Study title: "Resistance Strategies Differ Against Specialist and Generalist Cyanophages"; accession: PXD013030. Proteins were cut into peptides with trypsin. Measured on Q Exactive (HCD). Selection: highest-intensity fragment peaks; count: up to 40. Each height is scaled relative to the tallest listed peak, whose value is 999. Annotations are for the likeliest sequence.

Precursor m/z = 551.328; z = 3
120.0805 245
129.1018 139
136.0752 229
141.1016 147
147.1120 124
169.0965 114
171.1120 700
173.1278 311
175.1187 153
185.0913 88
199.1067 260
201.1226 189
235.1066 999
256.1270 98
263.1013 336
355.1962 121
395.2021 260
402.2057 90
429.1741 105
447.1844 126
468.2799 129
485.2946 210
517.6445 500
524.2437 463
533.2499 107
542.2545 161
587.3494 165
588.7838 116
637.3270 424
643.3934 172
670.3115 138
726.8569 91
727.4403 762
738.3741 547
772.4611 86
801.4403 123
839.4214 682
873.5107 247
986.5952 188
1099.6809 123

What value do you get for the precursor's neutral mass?
1650.962 Da, from (m/z − 1.00728) × 3.

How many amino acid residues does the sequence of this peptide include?
Peptide length = 16 residues.

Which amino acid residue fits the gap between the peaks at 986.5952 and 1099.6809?
The gap is 113.0857, which matches leucine or isoleucine (L/I), residue mass 113.0841.

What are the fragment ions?
y1+ +K (147.1120); y6+ (587.3494); y7+ +K(cam) (772.4611); y8+ +T (873.5107); y9+ +I (986.5952); y10+ +L (1099.6809); y12++ +SV (643.3934); y14++ +PA (727.4403); y14+++ (485.2946); y15+++ +P (517.6445); b2+ +TP (199.1067); y1-H2O+ (129.1018); a2+ (171.1120); internal PAS (256.1270); internal PASV (355.1962); internal PASVL (468.2799)

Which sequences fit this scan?
#1 TPPASVLITK(cam)AAGIQK [probable, 90%]